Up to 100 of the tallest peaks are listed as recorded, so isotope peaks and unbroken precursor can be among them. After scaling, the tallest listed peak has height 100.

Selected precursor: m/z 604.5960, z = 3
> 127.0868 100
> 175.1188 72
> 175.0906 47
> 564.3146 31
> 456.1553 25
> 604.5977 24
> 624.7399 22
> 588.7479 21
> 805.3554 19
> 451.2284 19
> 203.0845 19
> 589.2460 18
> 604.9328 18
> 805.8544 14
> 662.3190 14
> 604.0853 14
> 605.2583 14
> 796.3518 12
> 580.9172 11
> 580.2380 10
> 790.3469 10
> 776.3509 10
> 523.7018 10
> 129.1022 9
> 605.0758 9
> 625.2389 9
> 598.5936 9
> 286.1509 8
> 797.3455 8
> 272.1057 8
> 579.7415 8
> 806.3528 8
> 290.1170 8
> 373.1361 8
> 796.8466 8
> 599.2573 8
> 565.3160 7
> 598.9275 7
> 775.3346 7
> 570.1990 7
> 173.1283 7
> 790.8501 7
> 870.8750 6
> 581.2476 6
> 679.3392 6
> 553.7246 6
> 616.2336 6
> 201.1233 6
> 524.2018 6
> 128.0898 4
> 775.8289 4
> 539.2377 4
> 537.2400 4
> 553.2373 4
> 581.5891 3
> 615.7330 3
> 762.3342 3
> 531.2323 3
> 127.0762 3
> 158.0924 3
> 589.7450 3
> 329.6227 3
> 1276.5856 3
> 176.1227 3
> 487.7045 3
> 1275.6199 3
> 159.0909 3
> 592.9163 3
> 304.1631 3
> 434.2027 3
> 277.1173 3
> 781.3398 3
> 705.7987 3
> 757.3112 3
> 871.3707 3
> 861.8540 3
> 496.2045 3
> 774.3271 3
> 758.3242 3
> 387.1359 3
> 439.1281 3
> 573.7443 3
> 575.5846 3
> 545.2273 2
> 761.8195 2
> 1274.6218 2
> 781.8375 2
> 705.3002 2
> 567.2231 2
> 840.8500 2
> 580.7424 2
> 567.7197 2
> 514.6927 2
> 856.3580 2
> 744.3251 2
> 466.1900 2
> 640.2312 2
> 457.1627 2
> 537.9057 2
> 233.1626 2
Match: AMSIMNSFVNDIFER plus a calcium ion in place of two protons (+37.947 Da), site not determined (confidence 90%)
Precursor neutral mass: 1810.766 Da
Ion assignments:
158.0924	y1-NH3
175.0906	a2
175.1188	y1
176.1227	y1 M+1
203.0845	b2
272.1057	b3-H2O
286.1509	y2-H2O
290.1170	b3
304.1631	y2
434.2027	y3-NH3
451.2284	y3
537.2400	y13+++
539.2377	y8++
564.3146	y4
565.3160	y4 M+1
573.7443	y9-H2O++
580.9172	y14+++
581.2476	y14+++ M+1
598.5936	precursor-H2O+++
598.9275	precursor-H2O+++ M+1
599.2573	precursor-H2O+++ M+2
604.5977	precursor+++
604.9328	precursor+++ M+1
705.3002	y11++
705.7987	y11++ M+1
796.3518	y13-H2O++
796.8466	y13-H2O++ M+1
797.3455	y13-H2O++ M+2
805.3554	y13++
805.8544	y13++ M+1
806.3528	y13++ M+2
870.8750	y14++
871.3707	y14++ M+1

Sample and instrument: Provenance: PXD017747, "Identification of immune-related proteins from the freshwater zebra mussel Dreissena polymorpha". The biological source of the sample is Dreissena polymorpha. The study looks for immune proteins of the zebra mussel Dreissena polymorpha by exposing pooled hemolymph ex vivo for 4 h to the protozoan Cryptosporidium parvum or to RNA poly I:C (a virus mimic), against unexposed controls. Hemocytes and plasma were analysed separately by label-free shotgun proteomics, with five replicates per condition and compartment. Cleavage enzyme: trypsin. The mass spectrometer was Q Exactive HF.